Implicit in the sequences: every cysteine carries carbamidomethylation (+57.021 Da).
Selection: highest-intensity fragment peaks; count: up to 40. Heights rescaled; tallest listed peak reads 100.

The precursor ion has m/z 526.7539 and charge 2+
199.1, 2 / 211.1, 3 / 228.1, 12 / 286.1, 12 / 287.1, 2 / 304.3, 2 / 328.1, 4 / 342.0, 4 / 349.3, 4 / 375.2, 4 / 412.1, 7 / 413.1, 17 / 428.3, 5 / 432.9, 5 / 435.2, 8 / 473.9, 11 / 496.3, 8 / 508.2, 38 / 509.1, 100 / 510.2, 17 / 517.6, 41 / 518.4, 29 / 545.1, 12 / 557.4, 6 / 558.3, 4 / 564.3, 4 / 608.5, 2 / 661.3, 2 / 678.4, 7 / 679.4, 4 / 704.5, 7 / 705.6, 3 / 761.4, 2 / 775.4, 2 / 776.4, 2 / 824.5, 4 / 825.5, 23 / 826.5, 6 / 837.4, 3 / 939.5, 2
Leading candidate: LNFNQ(+0.98)NSSK (0.55); LNFN(+0.98)QNSSK (0.25); LNFNQN(+0.98)SSK (0.15)
From protein: SWI/SNF complex subunit SWI3 (SWI3, P32591)
Protein positions: 727-735
Organism: Saccharomyces cerevisiae
Measured neutral mass: 1051.493 Da
Matched peaks (first sequence): 211.1 -> b2-NH3; 228.1 -> b2; 375.2 -> b3; 413.1 -> y7++; 435.2 -> y4; 517.6 -> prec-H2O++; 564.3 -> y5; 661.3 -> y6-NH3; 678.4 -> y6; 679.4 -> y6 isotope; 825.5 -> y7; 826.5 -> y7 isotope; 939.5 -> y8

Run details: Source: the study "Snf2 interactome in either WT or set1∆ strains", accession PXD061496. Sample organism: Saccharomyces cerevisiae. Sample details: material: Snf2-GFP affinity purification; extract: GFP nanobody pull-down, in-gel trypsin digest. The peptides result from digestion with trypsin. Tandem mass spectra were obtained on Orbitrap Fusion. Fragments were measured at unit resolution, so match them within 0.5 m/z.